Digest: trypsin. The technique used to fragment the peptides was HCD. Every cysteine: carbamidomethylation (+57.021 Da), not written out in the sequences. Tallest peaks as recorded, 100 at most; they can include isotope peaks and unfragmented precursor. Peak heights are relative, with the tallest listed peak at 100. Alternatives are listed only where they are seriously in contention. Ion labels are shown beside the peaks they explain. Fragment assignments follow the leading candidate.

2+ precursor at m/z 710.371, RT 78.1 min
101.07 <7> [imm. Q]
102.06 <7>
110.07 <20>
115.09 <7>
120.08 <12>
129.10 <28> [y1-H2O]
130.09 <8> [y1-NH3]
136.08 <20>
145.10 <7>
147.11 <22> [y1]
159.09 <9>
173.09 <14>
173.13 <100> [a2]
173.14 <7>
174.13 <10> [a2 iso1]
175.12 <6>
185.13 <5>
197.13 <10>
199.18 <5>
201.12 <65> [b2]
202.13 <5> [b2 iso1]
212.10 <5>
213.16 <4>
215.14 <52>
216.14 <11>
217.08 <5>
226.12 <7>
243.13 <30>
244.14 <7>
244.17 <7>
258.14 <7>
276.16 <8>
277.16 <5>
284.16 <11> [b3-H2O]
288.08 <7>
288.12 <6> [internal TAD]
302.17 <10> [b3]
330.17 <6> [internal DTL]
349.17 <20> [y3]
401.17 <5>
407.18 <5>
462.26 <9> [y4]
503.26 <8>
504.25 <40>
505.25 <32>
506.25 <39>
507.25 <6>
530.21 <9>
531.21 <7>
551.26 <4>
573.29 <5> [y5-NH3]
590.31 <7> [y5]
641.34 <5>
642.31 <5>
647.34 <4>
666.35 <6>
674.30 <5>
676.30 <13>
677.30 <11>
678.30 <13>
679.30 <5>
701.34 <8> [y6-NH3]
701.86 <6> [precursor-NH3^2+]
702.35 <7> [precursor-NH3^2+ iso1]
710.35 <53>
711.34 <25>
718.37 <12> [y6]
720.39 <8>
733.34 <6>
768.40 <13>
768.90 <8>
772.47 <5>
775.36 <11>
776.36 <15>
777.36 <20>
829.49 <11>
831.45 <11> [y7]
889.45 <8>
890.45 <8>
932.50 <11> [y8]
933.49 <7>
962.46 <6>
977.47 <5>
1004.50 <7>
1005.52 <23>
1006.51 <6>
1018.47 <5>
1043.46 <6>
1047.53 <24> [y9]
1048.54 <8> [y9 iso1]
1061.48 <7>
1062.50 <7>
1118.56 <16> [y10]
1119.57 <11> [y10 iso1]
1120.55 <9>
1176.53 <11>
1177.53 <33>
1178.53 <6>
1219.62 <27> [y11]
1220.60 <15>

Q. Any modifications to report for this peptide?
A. None to report.

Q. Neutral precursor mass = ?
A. First m/z − 1.00728, then × 2: 1418.727 Da.

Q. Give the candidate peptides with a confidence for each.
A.
1. SLTADTLQQISDK - confident
Likely interfering peptide: LEDGDIVGDPMEK (2+), giving b2 at 243.13, y2 at 276.16, y4 at 504.25, b5 at 530.21, y6 at 676.30, y7 at 775.36